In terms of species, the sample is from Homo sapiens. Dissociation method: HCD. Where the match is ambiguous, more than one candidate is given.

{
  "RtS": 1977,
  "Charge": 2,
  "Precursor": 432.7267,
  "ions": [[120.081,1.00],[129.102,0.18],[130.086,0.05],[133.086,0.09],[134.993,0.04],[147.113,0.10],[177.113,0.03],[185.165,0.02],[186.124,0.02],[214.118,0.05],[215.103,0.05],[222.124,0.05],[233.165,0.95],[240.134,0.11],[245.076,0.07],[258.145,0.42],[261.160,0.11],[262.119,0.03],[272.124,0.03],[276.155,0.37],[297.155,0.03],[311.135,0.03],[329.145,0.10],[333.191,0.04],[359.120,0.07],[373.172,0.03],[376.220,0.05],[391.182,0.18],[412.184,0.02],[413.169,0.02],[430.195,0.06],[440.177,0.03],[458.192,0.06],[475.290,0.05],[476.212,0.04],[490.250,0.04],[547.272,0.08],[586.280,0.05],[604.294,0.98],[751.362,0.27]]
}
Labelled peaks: 120.08 (imm(F)), 129.10 (y_1-H2O), 130.09 (y_1-NH3), 147.11 (y_1), 214.12 (internal GGV), 215.10 (internal VD), 233.17 (a_2), 245.08 (internal DE), 258.15 (y_2-H2O), 261.16 (b_2), 262.12 (internal FGG), 272.12 (internal GVD), 276.16 (y_2), 329.15 (internal GGVD), 373.17 (y_3-H2O), 391.18 (y_3), 490.25 (y_4), 547.27 (y_5), 586.28 (y_6-H2O), 604.29 (y_6), 751.36 (y_7)
Proposed sequence: LFGGVDEK (confidence 0.99)
Molecular formula: C39H61N9O13
Bonds covered: 7 of 7
Neutral mass: 863.439 Da